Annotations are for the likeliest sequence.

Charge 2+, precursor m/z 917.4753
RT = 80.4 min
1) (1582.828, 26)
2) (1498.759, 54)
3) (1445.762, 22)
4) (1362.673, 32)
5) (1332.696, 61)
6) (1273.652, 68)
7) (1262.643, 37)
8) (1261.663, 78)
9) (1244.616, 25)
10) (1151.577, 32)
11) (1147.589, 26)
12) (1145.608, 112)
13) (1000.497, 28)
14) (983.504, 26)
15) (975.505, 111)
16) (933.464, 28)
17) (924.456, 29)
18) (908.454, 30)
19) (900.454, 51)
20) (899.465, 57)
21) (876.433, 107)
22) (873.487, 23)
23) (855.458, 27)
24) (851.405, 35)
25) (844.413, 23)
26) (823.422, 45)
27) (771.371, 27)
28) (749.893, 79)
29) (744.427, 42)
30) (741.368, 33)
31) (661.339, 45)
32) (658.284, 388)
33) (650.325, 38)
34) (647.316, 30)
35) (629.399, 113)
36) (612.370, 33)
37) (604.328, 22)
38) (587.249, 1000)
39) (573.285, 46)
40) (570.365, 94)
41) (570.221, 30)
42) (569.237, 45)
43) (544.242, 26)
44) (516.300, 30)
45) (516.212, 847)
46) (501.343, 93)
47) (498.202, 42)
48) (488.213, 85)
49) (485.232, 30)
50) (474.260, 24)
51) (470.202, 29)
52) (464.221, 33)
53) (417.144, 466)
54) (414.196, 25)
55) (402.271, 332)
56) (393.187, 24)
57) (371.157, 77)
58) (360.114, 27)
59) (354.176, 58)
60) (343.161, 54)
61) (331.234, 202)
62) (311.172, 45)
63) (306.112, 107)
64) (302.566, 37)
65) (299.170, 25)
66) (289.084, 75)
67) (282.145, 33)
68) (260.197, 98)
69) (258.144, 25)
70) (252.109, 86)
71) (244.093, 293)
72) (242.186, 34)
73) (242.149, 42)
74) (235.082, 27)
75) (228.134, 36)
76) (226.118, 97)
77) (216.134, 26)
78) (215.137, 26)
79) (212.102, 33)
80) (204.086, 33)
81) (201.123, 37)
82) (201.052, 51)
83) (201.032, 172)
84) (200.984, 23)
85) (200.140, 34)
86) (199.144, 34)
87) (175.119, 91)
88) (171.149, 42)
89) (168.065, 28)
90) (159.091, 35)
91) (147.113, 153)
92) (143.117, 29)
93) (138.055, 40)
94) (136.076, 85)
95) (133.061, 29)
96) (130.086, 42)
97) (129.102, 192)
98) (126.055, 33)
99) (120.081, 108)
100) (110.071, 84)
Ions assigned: {"y1 +K": 147.11, "y5": 647.32, "y7 +GF": 851.41, "y11": 1261.66, "y12 +A": 1332.70, "y13 +I": 1445.76, "y14 +H": 1582.83, "b2 +HN": 252.11, "b5 +HIA": 573.29, "b15^2+": 844.41, "y1-18": 129.10, "y1-17": 130.09, "y10-17": 1147.59, "y11-17": 1244.62, "b2-17": 235.08, "b3-18": 371.16, "b4-17": 485.23, "prec-18^2+": 908.45, "Imm-H": 110.07, "Imm-F": 120.08, "Imm-W": 159.09}
Suggested sequence: HNHIAPTVLGFGQEWK
Chance of being right: 90%
Modified residues: none; Error: +2.1 ppm; Share of listed intensity explained: 15%; Backbone bonds with an ion: 7 of 15; Protein: Fe2OG dioxygenase domain-containing protein (GEV33_007829, A0A8J6HIH3); Protein positions: 77-92; Precursor neutral mass: 1832.936 Da

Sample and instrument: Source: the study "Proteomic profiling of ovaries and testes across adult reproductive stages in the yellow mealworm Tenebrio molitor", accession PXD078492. Species sampled: Tenebrio molitor. The study profiles the proteomes of adult yellow mealworm gonads to follow reproductive ageing. Ovaries and testes were taken from one eclosion cohort at 1, 20 and 50 days after eclosion: newly emerged adults, peak oviposition and post-peak. The sample: material: ovary; time: 1 days post-eclosion. The proteins were cleaved with trypsin. Mass spectrometer Q Exactive HF, fragmentation HCD.